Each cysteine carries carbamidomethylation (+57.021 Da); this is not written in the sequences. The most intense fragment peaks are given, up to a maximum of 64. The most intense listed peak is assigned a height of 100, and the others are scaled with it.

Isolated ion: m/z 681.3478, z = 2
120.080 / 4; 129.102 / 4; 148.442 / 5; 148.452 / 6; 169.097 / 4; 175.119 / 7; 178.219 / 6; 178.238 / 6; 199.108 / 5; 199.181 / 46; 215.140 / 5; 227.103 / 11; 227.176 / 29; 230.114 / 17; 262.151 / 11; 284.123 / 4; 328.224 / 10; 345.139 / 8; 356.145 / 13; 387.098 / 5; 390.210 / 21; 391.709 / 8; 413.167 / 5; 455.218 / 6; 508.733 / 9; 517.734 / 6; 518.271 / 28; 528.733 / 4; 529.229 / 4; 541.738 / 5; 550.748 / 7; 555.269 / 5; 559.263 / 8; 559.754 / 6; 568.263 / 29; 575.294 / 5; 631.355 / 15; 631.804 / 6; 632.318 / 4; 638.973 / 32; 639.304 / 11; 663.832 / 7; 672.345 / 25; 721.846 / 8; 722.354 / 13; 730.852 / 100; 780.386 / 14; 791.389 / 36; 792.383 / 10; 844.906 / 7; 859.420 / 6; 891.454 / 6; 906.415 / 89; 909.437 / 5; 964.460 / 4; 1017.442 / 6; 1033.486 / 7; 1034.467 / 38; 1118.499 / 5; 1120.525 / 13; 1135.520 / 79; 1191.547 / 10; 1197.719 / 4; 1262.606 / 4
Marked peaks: y1 +R (175.12), y2 +S (262.15), y3 +Q (390.21), y4 +Q (518.27), y5 +L (631.36), y6 +C (791.39), y7 +D (906.42), y8 +Q (1034.47), y8^2 (517.73), y9 +T (1135.52), y9^2 (568.26), b2 +LL (227.18), b3 +T (328.22), y8-NH3 (1017.44), y8-H2O^2 (508.73), y9-NH3 (1118.50), y9-H2O^2 (559.26), y9-NH3^2 (559.75), a2 (199.18), parent-H2O^2 (672.35), LT internal (215.14), TQ internal (230.11), TQD internal (345.14)
Peptide call: LLTQDCLQQSR
Chance of being right: 0.99
Runners-up: none close
Calculated mass: 1360.6769 Da
Mass error: +3.0 ppm
Bond coverage: 9 of 10
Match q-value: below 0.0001

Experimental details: Digestion was done with trypsin. Spectra were recorded on Orbitrap Fusion Lumos using HCD fragmentation.